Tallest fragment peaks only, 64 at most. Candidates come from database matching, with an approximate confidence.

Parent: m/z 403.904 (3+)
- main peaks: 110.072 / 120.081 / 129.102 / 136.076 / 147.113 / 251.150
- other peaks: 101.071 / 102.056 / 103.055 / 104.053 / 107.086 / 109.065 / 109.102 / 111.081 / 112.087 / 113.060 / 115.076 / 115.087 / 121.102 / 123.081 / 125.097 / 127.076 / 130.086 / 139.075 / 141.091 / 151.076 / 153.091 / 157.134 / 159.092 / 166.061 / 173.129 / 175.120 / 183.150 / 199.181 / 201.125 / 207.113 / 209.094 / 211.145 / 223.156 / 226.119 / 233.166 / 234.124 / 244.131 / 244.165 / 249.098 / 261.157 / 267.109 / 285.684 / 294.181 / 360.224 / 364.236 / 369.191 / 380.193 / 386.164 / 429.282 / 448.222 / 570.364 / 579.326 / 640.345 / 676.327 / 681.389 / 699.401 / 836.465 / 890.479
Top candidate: FLLHEPIVNK
Estimated confidence: 0.99
Lower-ranked matches: none in contention
Modified residues: none
Chemical formula: C58H92N14O14
Share of listed intensity explained: 68%
Bonds covered: 6 of 9
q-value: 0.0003
Neutral mass: 1208.690 Da
Ions assigned:
  102.056 E immonium
  110.072 H immonium
  120.081 F immonium
  129.102 y1-H2O
  130.086 y1-NH3
  147.113 y1
  183.150 int. PI-CO
  211.145 int. PI
  223.156 int. LH-CO
  233.166 a2
  244.131 y2-NH3
  249.098 int. HE-H2O
  251.150 int. LH
  261.157 b2
  267.109 int. HE
  285.684 y5²⁺
  360.224 y3
  364.236 int. LLH
  380.193 int. LHE
  570.364 y5
  640.345 b5
  681.389 y6-H2O
  699.401 y6
  836.465 y7

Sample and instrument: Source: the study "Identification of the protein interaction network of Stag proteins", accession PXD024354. Organism of origin: Homo sapiens. Conditions of this sample: strain: HCT116 RAD21-mAID-mClover OsTIR1; material: chromatin-bound protein immunoprecipitate. The peptides result from digestion with trypsin. Measurements were performed with Q Exactive as the instrument. The peak lists were processed by MaxQuant, which moves fragments of known charge to their 1+ m/z.